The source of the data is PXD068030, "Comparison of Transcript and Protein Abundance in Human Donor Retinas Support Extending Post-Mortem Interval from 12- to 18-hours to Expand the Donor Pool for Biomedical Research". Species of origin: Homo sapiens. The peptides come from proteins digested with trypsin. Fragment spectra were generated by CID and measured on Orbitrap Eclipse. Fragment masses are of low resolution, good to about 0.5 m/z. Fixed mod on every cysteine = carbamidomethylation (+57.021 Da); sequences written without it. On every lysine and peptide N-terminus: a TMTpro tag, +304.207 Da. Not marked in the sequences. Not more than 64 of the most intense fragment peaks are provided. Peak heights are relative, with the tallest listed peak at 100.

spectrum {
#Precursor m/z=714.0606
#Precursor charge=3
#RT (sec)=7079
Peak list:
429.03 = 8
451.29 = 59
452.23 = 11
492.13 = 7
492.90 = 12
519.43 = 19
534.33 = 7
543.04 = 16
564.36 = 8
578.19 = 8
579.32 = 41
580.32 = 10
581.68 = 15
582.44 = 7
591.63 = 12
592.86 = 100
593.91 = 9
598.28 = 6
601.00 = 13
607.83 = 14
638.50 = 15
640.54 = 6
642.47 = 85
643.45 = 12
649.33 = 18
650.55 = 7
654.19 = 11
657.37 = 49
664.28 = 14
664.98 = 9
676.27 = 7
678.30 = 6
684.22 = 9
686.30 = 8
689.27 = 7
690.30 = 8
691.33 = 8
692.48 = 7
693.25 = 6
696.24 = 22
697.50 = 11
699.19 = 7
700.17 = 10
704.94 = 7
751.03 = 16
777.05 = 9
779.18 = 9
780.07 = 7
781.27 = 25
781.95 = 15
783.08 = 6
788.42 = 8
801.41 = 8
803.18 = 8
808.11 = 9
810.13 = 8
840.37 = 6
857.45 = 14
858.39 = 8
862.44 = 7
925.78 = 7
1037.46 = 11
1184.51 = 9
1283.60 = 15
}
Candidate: EFLDDLFVFMQK
Estimated confidence: firm, 99%
Share of listed intensity explained: 50%; Backbone bonds with an ion: 5 of 11; Protein: AT-rich interactive domain-containing protein 3B (ARID3B, Q8IVW6); Location: 220-231; Protein's organism: Homo sapiens; Neutral mass: 2139.160 Da; Stretches of unproven order: E1-L6, F9-M10
Peak assignments:
  451.29 y(1)
  452.23 y(1) 13C
  519.43 b(6)^2
  579.32 y(2)
  580.32 y(2) 13C
  592.86 b(7)^2
  642.47 b(8)^2
  657.37 y(8)-H2O^2
  676.27 b(3)-H2O
  781.27 b(10)^2
  840.37 y(4)-NH3
  857.45 y(4)
  858.39 y(4) 13C
  1037.46 b(6)
  1184.51 b(7)
  1283.60 b(8)